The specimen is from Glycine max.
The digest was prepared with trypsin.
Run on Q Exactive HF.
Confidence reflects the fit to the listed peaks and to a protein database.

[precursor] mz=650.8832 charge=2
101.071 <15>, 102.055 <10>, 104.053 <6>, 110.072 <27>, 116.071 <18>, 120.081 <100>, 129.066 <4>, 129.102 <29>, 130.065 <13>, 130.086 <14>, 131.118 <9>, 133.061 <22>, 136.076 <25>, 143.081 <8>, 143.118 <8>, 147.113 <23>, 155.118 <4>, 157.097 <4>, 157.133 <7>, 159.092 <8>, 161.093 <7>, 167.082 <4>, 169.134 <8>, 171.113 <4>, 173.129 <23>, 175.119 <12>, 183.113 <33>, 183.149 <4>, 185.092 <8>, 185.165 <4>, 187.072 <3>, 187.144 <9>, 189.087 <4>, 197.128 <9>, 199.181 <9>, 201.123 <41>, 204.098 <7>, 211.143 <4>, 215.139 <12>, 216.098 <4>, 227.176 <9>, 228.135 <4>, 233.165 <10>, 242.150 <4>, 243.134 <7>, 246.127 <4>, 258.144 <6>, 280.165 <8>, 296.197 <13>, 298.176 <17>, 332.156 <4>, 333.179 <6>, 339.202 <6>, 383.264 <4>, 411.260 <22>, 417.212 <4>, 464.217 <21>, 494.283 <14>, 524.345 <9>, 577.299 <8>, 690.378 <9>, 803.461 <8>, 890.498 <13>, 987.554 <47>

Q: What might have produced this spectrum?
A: VTIPSLLIMGEK (confident, 99%)

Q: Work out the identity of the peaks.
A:
* 102.055 = Imm-E
* 104.053 = Imm-M
* 129.102 = y1-H2O
* 130.086 = y1-NH3
* 147.113 = y1
* 173.129 = a2
* 183.113 = b2-H2O
* 201.123 = b2
* 258.144 = y2-H2O
* 280.165 = int(IPS-H2O)
* 296.197 = b3-H2O
* 298.176 = int(IPS)
* 333.179 = y3
* 383.264 = a4
* 411.260 = b4
* 464.217 = y4
* 494.283 = y9 2+
* 524.345 = int(PSLLI)
* 577.299 = y5
* 690.378 = y6
* 803.461 = y7
* 890.498 = y8
* 987.554 = y9